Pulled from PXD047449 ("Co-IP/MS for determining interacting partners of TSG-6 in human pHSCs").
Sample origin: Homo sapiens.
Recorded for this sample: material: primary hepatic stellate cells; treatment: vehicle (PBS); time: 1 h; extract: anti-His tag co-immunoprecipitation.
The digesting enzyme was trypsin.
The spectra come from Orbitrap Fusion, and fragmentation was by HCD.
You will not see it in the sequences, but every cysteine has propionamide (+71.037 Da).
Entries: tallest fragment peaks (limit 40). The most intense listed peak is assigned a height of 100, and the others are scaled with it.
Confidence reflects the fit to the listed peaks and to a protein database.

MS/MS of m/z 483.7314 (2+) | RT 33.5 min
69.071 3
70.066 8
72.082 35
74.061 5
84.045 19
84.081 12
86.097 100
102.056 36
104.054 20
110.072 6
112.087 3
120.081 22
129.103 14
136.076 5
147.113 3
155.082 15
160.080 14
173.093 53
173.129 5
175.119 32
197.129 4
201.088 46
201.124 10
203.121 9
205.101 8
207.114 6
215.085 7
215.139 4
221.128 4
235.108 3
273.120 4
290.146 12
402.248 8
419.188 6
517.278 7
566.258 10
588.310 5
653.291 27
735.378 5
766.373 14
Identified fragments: 84.045 = immonium E-H2O; 86.097 = immonium L/I; 102.056 = immonium E; 112.087 = immonium R-NH3; 120.081 = immonium F; 173.093 = a2; 173.129 = internal IS-CO; 175.119 = y1; 201.088 = b2; 201.124 = internal IS; 207.114 = internal SF-CO; 235.108 = internal SF; 273.120 = y2-NH3; 290.146 = y2; 419.188 = y3; 566.258 = y4; 653.291 = y5; 766.373 = y6
Call: AEISFEDR (almost certain)
Backbone bonds with an ion: 6 of 7
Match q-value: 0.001
Protein: Filamin-A (FLNA, P21333)
Taxon: Homo sapiens
Order not fixed by the main ion series: A1-E2